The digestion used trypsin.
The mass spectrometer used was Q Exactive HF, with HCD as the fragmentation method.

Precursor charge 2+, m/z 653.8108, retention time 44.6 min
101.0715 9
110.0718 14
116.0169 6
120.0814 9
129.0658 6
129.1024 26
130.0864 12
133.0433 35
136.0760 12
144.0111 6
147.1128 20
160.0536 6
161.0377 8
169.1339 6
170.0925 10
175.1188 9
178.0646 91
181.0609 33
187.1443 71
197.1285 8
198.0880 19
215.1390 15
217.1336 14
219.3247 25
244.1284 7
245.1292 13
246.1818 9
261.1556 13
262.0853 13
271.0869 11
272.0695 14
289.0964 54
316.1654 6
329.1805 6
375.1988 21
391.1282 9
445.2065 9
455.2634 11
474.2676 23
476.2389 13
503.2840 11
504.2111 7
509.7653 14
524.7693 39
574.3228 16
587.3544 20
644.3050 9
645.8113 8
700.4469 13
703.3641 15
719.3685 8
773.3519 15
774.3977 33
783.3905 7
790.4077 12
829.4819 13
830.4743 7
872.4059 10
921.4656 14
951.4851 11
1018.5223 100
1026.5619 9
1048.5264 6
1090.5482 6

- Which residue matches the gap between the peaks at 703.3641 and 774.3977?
  The match is alanine (A): gap 71.0336, residue mass 71.0371.

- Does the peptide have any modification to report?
  Yes. Present: carbamidomethylation on C1.

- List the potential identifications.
  C[Carbamidomethyl]QPFAEAGAEVK - 99%

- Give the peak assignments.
  y1 +K = 147.1128, y2 +V = 246.1818, y5 +GAE = 503.2840, y6 +A = 574.3228, y7 +E = 703.3641, y8 +A = 774.3977, y9 +F = 921.4656, y10 +P = 1018.5223, y10++ = 509.7653, b2 +C[Carbamidomethyl]Q = 289.0964, y1-H2O = 129.1024, y1-NH3 = 130.0864, b2-H2O = 271.0869, b2-NH3 = 272.0695, a1 = 133.0433, int(PFA) = 316.1654, int(PFAE) = 445.2065, Imm-Q = 101.0715, Imm-F = 120.0814

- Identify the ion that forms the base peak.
  Peak at m/z 1018.5223, assigned y10: the last 10 residues (PFAEAGAEVK), charge 1+.

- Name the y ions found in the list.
  y1, y2, y5, y6, y7, y8, y9 and y10.